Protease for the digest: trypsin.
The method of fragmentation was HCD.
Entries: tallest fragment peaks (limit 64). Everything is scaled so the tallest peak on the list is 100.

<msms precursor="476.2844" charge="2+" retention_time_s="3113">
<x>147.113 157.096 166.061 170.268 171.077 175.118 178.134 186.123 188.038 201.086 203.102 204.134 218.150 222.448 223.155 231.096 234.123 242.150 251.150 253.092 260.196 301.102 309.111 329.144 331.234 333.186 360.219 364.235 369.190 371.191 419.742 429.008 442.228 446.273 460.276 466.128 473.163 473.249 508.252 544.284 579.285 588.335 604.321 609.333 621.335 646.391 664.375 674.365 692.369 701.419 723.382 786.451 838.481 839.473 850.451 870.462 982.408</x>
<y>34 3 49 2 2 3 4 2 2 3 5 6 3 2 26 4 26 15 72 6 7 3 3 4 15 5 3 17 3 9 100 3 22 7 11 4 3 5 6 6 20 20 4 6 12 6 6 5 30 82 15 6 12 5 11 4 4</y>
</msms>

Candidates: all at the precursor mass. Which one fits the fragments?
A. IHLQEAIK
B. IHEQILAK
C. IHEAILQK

The peptide is IHLQEAIK (A). Matching the b and y ions to the spectrum gives 12 for A, 9 for B and 5 for C.

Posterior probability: 0.99
Peak identities: 147.113 = y_1, 201.086 = EA internal, 223.155 = a_2, 242.150 = LQ internal, 251.150 = b_2, 260.196 = y_2, 329.144 = QEA internal, 331.234 = y_3, 364.235 = b_3, 371.191 = LQE internal, 419.742 = y_7++, 442.228 = LQEA internal, 460.276 = y_4, 508.252 = HLQE internal, 588.335 = y_5, 621.335 = b_5, 664.375 = a_6, 674.365 = b_6-H2O, 692.369 = b_6, 701.419 = y_6, 838.481 = y_7